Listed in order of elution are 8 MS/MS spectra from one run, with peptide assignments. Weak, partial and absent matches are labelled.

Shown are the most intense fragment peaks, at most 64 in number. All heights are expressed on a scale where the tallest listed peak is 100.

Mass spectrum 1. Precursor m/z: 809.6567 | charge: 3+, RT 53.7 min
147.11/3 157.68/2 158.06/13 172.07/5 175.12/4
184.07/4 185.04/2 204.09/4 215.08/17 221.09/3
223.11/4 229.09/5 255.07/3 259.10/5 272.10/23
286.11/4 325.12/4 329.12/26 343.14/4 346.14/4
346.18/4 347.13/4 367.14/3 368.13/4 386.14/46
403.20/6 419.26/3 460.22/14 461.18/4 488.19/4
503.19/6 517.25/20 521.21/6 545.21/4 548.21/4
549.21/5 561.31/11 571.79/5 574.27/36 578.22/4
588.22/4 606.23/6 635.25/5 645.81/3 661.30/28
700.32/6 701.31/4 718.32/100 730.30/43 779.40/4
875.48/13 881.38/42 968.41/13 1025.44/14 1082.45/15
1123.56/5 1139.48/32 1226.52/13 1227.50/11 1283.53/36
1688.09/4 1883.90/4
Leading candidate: (+43.01)-GGGGGGYGSGGSSYGSGGGSYGSGGGGGGGR (85%)
Modified residues: carbamylation on the N-terminus
Formula: C94H135N35O42
Error: -0.9 ppm
Backbone bonds with an ion: 22 of 30
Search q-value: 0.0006
From protein: Keratin, type II cytoskeletal 1 (KRT1, P04264)
Location: 519-549
Peak annotations:
147.11/3 [none] 157.68/2 [none] 158.06/13 [b(2)] 172.07/5 [internal GGG] 175.12/4 [y(1)]
184.07/4 [none] 185.04/2 [none] 204.09/4 [none] 215.08/17 [b(3)] 221.09/3 [internal GY]
223.11/4 [none] 229.09/5 [internal GGGG] 255.07/3 [none] 259.10/5 [internal GSGG] 272.10/23 [b(4)]
286.11/4 [none] 325.12/4 [none] 329.12/26 [b(5)] 343.14/4 [none] 346.14/4 [none]
346.18/4 [y(4)] 347.13/4 [none] 367.14/3 [none] 368.13/4 [b(6)-H2O] 386.14/46 [b(6)]
403.20/6 [y(5)] 419.26/3 [none] 460.22/14 [y(6)] 461.18/4 [none] 488.19/4 [none]
503.19/6 [none] 517.25/20 [y(7)] 521.21/6 [a(7)] 545.21/4 [none] 548.21/4 [none]
549.21/5 [b(7)] 561.31/11 [none] 571.79/5 [none] 574.27/36 [y(8)] 578.22/4 [none]
588.22/4 [b(8)-H2O] 606.23/6 [b(8)] 635.25/5 [none] 645.81/3 [none] 661.30/28 [y(9)]
700.32/6 [y(10)-H2O] 701.31/4 [none] 718.32/100 [y(10)] 730.30/43 [none] 779.40/4 [none]
875.48/13 [none] 881.38/42 [y(11)] 968.41/13 [y(12)] 1025.44/14 [y(13)] 1082.45/15 [y(14)]
1123.56/5 [none] 1139.48/32 [y(15)] 1226.52/13 [y(16)] 1227.50/11 [none] 1283.53/36 [y(17)]
1688.09/4 [none] 1883.90/4 [none]

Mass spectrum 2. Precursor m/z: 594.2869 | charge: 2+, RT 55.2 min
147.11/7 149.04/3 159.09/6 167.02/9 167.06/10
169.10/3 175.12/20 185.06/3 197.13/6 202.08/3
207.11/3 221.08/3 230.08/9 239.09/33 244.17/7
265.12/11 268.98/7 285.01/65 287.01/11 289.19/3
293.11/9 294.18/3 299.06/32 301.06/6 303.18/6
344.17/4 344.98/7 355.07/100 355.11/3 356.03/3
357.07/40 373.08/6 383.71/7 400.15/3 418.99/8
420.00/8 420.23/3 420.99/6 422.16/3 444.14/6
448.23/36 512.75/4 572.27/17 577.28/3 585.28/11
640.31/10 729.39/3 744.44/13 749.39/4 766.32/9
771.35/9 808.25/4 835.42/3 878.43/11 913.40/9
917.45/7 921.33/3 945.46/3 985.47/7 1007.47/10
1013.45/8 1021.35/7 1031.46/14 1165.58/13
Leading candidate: YEELQVTAGR with a sodium ion in place of a proton (+21.982 Da); the site is not settled (90%)
Peak annotations:
147.11/7 [none] 149.04/3 [none] 159.09/6 [none] 167.02/9 [none] 167.06/10 [none]
169.10/3 [none] 175.12/20 [y(1)] 185.06/3 [none] 197.13/6 [none] 202.08/3 [none]
207.11/3 [none] 221.08/3 [none] 230.08/9 [none] 239.09/33 [none] 244.17/7 [none]
265.12/11 [a(2)] 268.98/7 [none] 285.01/65 [none] 287.01/11 [none] 289.19/3 [none]
293.11/9 [b(2)] 294.18/3 [none] 299.06/32 [none] 301.06/6 [none] 303.18/6 [y(3)]
344.17/4 [none] 344.98/7 [none] 355.07/100 [none] 355.11/3 [none] 356.03/3 [none]
357.07/40 [none] 373.08/6 [none] 383.71/7 [none] 400.15/3 [none] 418.99/8 [none]
420.00/8 [none] 420.23/3 [none] 420.99/6 [none] 422.16/3 [none] 444.14/6 [b(3)]
448.23/36 [y(8)(2+)] 512.75/4 [y(9)(2+)] 572.27/17 [none] 577.28/3 [none] 585.28/11 [p-H2O(2+)]
640.31/10 [none] 729.39/3 [none] 744.44/13 [y(7)] 749.39/4 [none] 766.32/9 [none]
771.35/9 [none] 808.25/4 [none] 835.42/3 [none] 878.43/11 [y(8)-NH3] 913.40/9 [none]
917.45/7 [none] 921.33/3 [none] 945.46/3 [none] 985.47/7 [none] 1007.47/10 [y(9)-NH3]
1013.45/8 [b(9)] 1021.35/7 [none] 1031.46/14 [none] 1165.58/13 [none]

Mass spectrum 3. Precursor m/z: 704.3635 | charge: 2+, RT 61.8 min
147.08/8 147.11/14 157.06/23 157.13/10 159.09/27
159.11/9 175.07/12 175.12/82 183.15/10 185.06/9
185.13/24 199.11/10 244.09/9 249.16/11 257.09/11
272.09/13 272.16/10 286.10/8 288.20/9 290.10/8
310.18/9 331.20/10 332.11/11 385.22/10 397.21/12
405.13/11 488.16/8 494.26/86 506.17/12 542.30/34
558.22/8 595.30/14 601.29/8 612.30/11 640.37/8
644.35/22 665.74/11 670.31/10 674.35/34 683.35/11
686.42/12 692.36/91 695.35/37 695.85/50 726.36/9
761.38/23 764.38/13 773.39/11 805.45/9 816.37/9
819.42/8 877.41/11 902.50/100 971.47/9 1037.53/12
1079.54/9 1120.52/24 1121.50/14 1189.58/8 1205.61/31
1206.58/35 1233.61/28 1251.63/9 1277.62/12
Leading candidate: IASLEVENQNLR + a sodium ion in place of a proton (+21.982 Da) (site open) (90%)
Peak annotations:
147.08/8 [none] 147.11/14 [none] 157.06/23 [none] 157.13/10 [a(2)] 159.09/27 [none]
159.11/9 [none] 175.07/12 [none] 175.12/82 [y(1)] 183.15/10 [none] 185.06/9 [none]
185.13/24 [b(2)] 199.11/10 [none] 244.09/9 [none] 249.16/11 [none] 257.09/11 [none]
272.09/13 [none] 272.16/10 [b(3)] 286.10/8 [none] 288.20/9 [y(2)] 290.10/8 [none]
310.18/9 [none] 331.20/10 [none] 332.11/11 [none] 385.22/10 [y(3)-NH3] 397.21/12 [none]
405.13/11 [none] 488.16/8 [none] 494.26/86 [none] 506.17/12 [none] 542.30/34 [none]
558.22/8 [none] 595.30/14 [none] 601.29/8 [none] 612.30/11 [y(10)(2+)] 640.37/8 [none]
644.35/22 [y(5)] 665.74/11 [none] 670.31/10 [none] 674.35/34 [none] 683.35/11 [none]
686.42/12 [none] 692.36/91 [none] 695.35/37 [p-H2O(2+)] 695.85/50 [p-NH3(2+)] 726.36/9 [none]
761.38/23 [none] 764.38/13 [b(7)] 773.39/11 [y(6)] 805.45/9 [none] 816.37/9 [none]
819.42/8 [none] 877.41/11 [none] 902.50/100 [none] 971.47/9 [none] 1037.53/12 [none]
1079.54/9 [none] 1120.52/24 [b(10)] 1121.50/14 [none] 1189.58/8 [none] 1205.61/31 [y(10)-H2O]
1206.58/35 [y(10)-NH3] 1233.61/28 [b(11)] 1251.63/9 [none] 1277.62/12 [y(11)-NH3]

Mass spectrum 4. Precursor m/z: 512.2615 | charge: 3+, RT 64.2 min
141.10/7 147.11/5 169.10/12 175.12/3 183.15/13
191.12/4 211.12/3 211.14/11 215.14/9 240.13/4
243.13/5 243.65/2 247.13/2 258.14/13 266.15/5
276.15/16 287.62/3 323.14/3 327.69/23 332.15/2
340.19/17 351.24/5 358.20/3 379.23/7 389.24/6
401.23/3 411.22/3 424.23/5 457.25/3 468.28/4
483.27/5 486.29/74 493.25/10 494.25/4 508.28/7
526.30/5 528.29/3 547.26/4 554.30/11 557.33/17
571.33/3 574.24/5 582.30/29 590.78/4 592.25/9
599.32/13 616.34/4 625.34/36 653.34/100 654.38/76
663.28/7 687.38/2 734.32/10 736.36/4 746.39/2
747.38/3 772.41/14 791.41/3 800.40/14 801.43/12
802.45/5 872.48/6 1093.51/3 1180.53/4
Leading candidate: C(+31.99)RVNSAAFPAPIEK (85%)
Modified residues: dioxidation on C1
Formula: C66H107N19O21S
Error: +1.1 ppm
Backbone bonds with an ion: 9 of 13
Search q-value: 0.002
Peak annotations:
141.10/7 [internal PA-CO] 147.11/5 [y(1)] 169.10/12 [internal PA] 175.12/3 [none] 183.15/13 [internal PI-CO]
191.12/4 [none] 211.12/3 [none] 211.14/11 [internal PI] 215.14/9 [internal IE-CO] 240.13/4 [none]
243.13/5 [internal IE] 243.65/2 [y(4)(2+)] 247.13/2 [none] 258.14/13 [y(2)-H2O] 266.15/5 [internal PAP]
276.15/16 [y(2)] 287.62/3 [b(5)-H2O(2+)] 323.14/3 [b(6)-H2O(2+)] 327.69/23 [y(6)(2+)] 332.15/2 [b(6)(2+)]
340.19/17 [internal PIE] 351.24/5 [none] 358.20/3 [none] 379.23/7 [internal PAPI] 389.24/6 [y(3)]
401.23/3 [y(7)(2+)] 411.22/3 [internal APIE] 424.23/5 [none] 457.25/3 [internal RVNS] 468.28/4 [y(4)-H2O]
483.27/5 [none] 486.29/74 [y(4)] 493.25/10 [none] 494.25/4 [none] 508.28/7 [internal PAPIE]
526.30/5 [none] 528.29/3 [none] 547.26/4 [none] 554.30/11 [none] 557.33/17 [y(5)]
571.33/3 [none] 574.24/5 [b(5)-H2O] 582.30/29 [none] 590.78/4 [none] 592.25/9 [b(5)]
599.32/13 [none] 616.34/4 [none] 625.34/36 [none] 653.34/100 [none] 654.38/76 [y(6)]
663.28/7 [b(6)] 687.38/2 [none] 734.32/10 [b(7)] 736.36/4 [none] 746.39/2 [none]
747.38/3 [none] 772.41/14 [none] 791.41/3 [none] 800.40/14 [none] 801.43/12 [none]
802.45/5 [none] 872.48/6 [y(8)] 1093.51/3 [none] 1180.53/4 [none]

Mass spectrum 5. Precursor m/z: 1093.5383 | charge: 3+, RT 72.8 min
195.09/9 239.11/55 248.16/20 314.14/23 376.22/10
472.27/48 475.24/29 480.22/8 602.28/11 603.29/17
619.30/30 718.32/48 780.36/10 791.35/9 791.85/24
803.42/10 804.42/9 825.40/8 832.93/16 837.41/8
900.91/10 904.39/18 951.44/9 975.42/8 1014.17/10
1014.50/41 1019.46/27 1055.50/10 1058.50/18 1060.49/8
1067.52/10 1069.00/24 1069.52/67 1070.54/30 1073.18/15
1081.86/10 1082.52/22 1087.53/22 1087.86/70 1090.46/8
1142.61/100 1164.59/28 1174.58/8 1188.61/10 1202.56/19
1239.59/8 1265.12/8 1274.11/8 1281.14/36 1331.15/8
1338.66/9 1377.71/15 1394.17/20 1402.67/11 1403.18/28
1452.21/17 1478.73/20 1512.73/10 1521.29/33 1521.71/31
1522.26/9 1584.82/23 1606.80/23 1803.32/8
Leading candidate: HTHVQDGEAGGITQQIGATNVPLEAINEQTK with a sodium ion in place of a proton (+21.982 Da); the site is not settled (90%)
Peak annotations:
195.09/9 [none] 239.11/55 [b(2)] 248.16/20 [y(2)] 314.14/23 [none] 376.22/10 [y(3)]
472.27/48 [none] 475.24/29 [b(4)] 480.22/8 [internal HVQD] 602.28/11 [y(5)-NH3] 603.29/17 [b(5)]
619.30/30 [y(5)] 718.32/48 [b(6)] 780.36/10 [b(15)(2+)] 791.35/9 [none] 791.85/24 [none]
803.42/10 [y(7)] 804.42/9 [none] 825.40/8 [none] 832.93/16 [none] 837.41/8 [none]
900.91/10 [none] 904.39/18 [b(8)] 951.44/9 [none] 975.42/8 [b(9)] 1014.17/10 [y(29)(3+)]
1014.50/41 [none] 1019.46/27 [none] 1055.50/10 [none] 1058.50/18 [none] 1060.49/8 [none]
1067.52/10 [y(9)] 1069.00/24 [none] 1069.52/67 [none] 1070.54/30 [none] 1073.18/15 [none]
1081.86/10 [none] 1082.52/22 [none] 1087.53/22 [p-H2O(3+)] 1087.86/70 [p-NH3(3+)] 1090.46/8 [none]
1142.61/100 [none] 1164.59/28 [y(10)] 1174.58/8 [none] 1188.61/10 [none] 1202.56/19 [b(12)]
1239.59/8 [none] 1265.12/8 [b(25)-H2O(2+)] 1274.11/8 [b(25)(2+)] 1281.14/36 [y(25)(2+)] 1331.15/8 [none]
1338.66/9 [y(26)(2+)] 1377.71/15 [y(12)] 1394.17/20 [y(27)-NH3(2+)] 1402.67/11 [y(27)(2+)] 1403.18/28 [y(27)(2+) isotope]
1452.21/17 [b(28)(2+)] 1478.73/20 [y(13)] 1512.73/10 [none] 1521.29/33 [none] 1521.71/31 [none]
1522.26/9 [none] 1584.82/23 [none] 1606.80/23 [y(15)] 1803.32/8 [none]

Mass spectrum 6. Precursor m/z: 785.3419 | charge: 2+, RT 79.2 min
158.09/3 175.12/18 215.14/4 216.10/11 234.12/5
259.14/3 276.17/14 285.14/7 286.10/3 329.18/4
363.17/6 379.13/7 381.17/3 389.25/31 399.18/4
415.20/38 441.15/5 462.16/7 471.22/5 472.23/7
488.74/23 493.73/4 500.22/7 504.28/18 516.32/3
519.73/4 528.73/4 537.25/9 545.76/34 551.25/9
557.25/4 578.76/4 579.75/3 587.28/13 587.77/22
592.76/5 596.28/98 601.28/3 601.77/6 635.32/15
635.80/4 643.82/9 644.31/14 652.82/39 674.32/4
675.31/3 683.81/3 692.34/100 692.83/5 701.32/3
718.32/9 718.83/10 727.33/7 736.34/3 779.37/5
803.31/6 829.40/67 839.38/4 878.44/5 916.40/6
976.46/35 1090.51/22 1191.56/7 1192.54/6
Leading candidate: NC(+47.98)LTNFHGMDLTR (90%)
Modified residues: trioxidation on C2
Formula: C63H100N20O23S2
Error: -1.2 ppm
Backbone bonds with an ion: 11 of 12
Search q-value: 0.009
Peak annotations:
158.09/3 [y(1)-NH3] 175.12/18 [y(1)] 215.14/4 [internal LT] 216.10/11 [internal TN] 234.12/5 [none]
259.14/3 [y(2)-NH3] 276.17/14 [y(2)] 285.14/7 [internal FH] 286.10/3 [none] 329.18/4 [internal LTN]
363.17/6 [internal TNF] 379.13/7 [b(3)] 381.17/3 [none] 389.25/31 [y(3)] 399.18/4 [internal NFH]
415.20/38 [y(7)(2+)] 441.15/5 [internal HGMD] 462.16/7 [b(4)-H2O] 471.22/5 [none] 472.23/7 [none]
488.74/23 [y(8)(2+)] 493.73/4 [none] 500.22/7 [internal TNFH] 504.28/18 [y(4)] 516.32/3 [none]
519.73/4 [none] 528.73/4 [none] 537.25/9 [y(9)-NH3(2+)] 545.76/34 [y(9)(2+)] 551.25/9 [none]
557.25/4 [none] 578.76/4 [none] 579.75/3 [none] 587.28/13 [y(10)-H2O(2+)] 587.77/22 [y(10)-NH3(2+)]
592.76/5 [none] 596.28/98 [y(10)(2+)] 601.28/3 [none] 601.77/6 [none] 635.32/15 [y(5)]
635.80/4 [none] 643.82/9 [y(11)-H2O(2+)] 644.31/14 [y(11)-NH3(2+)] 652.82/39 [y(11)(2+)] 674.32/4 [y(6)-H2O]
675.31/3 [y(6)-NH3] 683.81/3 [none] 692.34/100 [y(6)] 692.83/5 [none] 701.32/3 [none]
718.32/9 [none] 718.83/10 [none] 727.33/7 [none] 736.34/3 [none] 779.37/5 [none]
803.31/6 [none] 829.40/67 [y(7)] 839.38/4 [none] 878.44/5 [none] 916.40/6 [none]
976.46/35 [y(8)] 1090.51/22 [y(9)] 1191.56/7 [y(10)] 1192.54/6 [none]

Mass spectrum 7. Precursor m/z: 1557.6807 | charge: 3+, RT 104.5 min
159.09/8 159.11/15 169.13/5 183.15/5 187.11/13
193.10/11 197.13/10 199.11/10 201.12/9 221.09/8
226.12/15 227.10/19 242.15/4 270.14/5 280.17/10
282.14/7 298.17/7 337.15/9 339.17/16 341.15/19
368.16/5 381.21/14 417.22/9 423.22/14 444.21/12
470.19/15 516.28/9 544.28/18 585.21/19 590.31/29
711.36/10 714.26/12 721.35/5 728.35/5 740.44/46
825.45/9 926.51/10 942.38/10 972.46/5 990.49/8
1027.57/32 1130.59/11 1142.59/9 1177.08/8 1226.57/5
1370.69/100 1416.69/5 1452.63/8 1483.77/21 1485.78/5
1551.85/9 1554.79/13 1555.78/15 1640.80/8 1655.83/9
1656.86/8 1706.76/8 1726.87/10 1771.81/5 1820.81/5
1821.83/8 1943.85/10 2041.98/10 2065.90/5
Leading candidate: SVEPQDEDEVEGDMLEDEEEEGHWEATALPMDTWPLLQNR at M+2 (90%)
Modified residues: none
Formula: C198H294N50O77S2
Backbone bonds with an ion: 14 of 39
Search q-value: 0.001
From protein: Protein deacetylase HDAC6 (Hdac6, A0A8I6GM68)
Location: 471-510
Peak annotations:
159.09/8 [immonium W] 159.11/15 [a(2)] 169.13/5 [none] 183.15/5 [none] 187.11/13 [b(2)]
193.10/11 [none] 197.13/10 [none] 199.11/10 [internal EP-CO] 201.12/9 [none] 221.09/8 [none]
226.12/15 [internal PQ] 227.10/19 [internal EP] 242.15/4 [internal LQ] 270.14/5 [none] 280.17/10 [none]
282.14/7 [none] 298.17/7 [none] 337.15/9 [none] 339.17/16 [none] 341.15/19 [internal PQD]
368.16/5 [none] 381.21/14 [none] 417.22/9 [y(3)] 423.22/14 [none] 444.21/12 [none]
470.19/15 [internal EPQD] 516.28/9 [none] 544.28/18 [none] 585.21/19 [internal PQDED] 590.31/29 [none]
711.36/10 [none] 714.26/12 [internal PQDEDE] 721.35/5 [none] 728.35/5 [none] 740.44/46 [y(6)]
825.45/9 [none] 926.51/10 [y(7)] 942.38/10 [none] 972.46/5 [none] 990.49/8 [none]
1027.57/32 [y(8)] 1130.59/11 [none] 1142.59/9 [y(9)] 1177.08/8 [none] 1226.57/5 [none]
1370.69/100 [y(11)] 1416.69/5 [none] 1452.63/8 [none] 1483.77/21 [y(12)] 1485.78/5 [none]
1551.85/9 [none] 1554.79/13 [y(13)] 1555.78/15 [none] 1640.80/8 [none] 1655.83/9 [y(14)]
1656.86/8 [none] 1706.76/8 [y(29)(2+)] 1726.87/10 [y(15)] 1771.81/5 [none] 1820.81/5 [y(31)(2+)]
1821.83/8 [none] 1943.85/10 [none] 2041.98/10 [y(17)] 2065.90/5 [none]

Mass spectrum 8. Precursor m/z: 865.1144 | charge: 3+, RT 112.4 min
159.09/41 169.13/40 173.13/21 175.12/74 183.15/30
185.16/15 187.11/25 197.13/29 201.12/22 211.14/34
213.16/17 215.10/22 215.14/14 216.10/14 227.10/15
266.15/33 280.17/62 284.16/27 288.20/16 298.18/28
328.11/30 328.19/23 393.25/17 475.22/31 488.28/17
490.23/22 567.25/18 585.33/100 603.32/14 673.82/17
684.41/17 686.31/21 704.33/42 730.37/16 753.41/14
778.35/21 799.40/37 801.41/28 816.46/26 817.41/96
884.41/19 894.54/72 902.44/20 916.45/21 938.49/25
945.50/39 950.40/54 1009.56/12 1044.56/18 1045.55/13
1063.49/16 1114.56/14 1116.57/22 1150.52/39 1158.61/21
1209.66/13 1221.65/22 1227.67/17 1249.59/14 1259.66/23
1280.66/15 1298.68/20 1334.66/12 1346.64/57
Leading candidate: VLLSICSLLCDPN(+0.98)PDDPLVPEIAR (80%); or VLLSICSLLCDPNPDDPLVPEIAR at M+1 (10%)
Peak annotations (first sequence):
159.09/41 [none] 169.13/40 [none] 173.13/21 [none] 175.12/74 [y(1)] 183.15/30 [none]
185.16/15 [a(2)] 187.11/25 [none] 197.13/29 [none] 201.12/22 [none] 211.14/34 [none]
213.16/17 [b(2)] 215.10/22 [none] 215.14/14 [none] 216.10/14 [none] 227.10/15 [none]
266.15/33 [none] 280.17/62 [none] 284.16/27 [none] 288.20/16 [none] 298.18/28 [none]
328.11/30 [internal DPN(+0.98)] 328.19/23 [none] 393.25/17 [none] 475.22/31 [none] 488.28/17 [y(4)]
490.23/22 [none] 567.25/18 [none] 585.33/100 [y(5)] 603.32/14 [none] 673.82/17 [none]
684.41/17 [y(6)] 686.31/21 [none] 704.33/42 [none] 730.37/16 [none] 753.41/14 [none]
778.35/21 [none] 799.40/37 [none] 801.41/28 [none] 816.46/26 [none] 817.41/96 [none]
884.41/19 [none] 894.54/72 [y(8)] 902.44/20 [none] 916.45/21 [none] 938.49/25 [none]
945.50/39 [none] 950.40/54 [none] 1009.56/12 [y(9)] 1044.56/18 [none] 1045.55/13 [none]
1063.49/16 [none] 1114.56/14 [none] 1116.57/22 [none] 1150.52/39 [none] 1158.61/21 [none]
1209.66/13 [none] 1221.65/22 [y(11)] 1227.67/17 [none] 1249.59/14 [none] 1259.66/23 [none]
1280.66/15 [none] 1298.68/20 [none] 1334.66/12 [none] 1346.64/57 [none]

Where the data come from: The sample was prepared from Rattus norvegicus. Experimental condition: material: beta cell line (insulinoma cells); extract: anti-FLAG co-immunoprecipitate, on-bead tryptic digest. The peptides result from digestion with trypsin. The measurements used Q Exactive as the mass spectrometer and HCD for fragmentation.